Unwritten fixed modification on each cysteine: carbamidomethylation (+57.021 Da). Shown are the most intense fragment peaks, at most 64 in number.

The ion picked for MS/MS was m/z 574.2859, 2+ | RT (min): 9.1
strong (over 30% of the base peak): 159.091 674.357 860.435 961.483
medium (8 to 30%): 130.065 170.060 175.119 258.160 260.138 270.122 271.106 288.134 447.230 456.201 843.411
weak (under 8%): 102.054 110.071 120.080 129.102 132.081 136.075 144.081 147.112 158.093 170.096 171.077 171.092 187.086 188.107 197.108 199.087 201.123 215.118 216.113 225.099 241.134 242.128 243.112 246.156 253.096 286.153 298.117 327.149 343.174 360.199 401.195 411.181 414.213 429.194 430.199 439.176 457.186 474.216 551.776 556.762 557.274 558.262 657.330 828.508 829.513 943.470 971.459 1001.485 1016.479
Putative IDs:
  WTWVQSNAR, 0.99
Calculated mass: 1146.5570 Da
Precursor error: +0.2 ppm
Explained intensity: 74%
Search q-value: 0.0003
Precursor neutral mass: 1146.557 Da
Identified fragments: 158.093: y1-NH3; 159.091: immonium W; 175.119: y1; 246.156: y2; 258.160: int(WV-CO); 260.138: a2; 270.122: b2-H2O; 286.153: int(WV); 288.134: b2; 343.174: y3-NH3; 360.199: y3; 414.213: int(WVQ); 430.199: y4-NH3; 447.230: y4; 456.201: b3-H2O; 474.216: b3; 557.274: y5-H2O; 558.262: y5-NH3; 657.330: y6-NH3; 674.357: y6; 843.411: y7-NH3; 860.435: y7; 943.470: y8-H2O; 961.483: y8

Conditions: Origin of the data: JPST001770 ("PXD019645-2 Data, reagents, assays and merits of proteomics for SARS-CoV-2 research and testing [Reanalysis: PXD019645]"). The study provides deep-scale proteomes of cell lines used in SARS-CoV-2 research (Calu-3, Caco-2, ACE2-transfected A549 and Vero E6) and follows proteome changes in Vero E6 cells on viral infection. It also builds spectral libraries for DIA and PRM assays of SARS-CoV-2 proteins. Enzyme used for proteolysis: trypsin. The instrument was Orbitrap Fusion Lumos.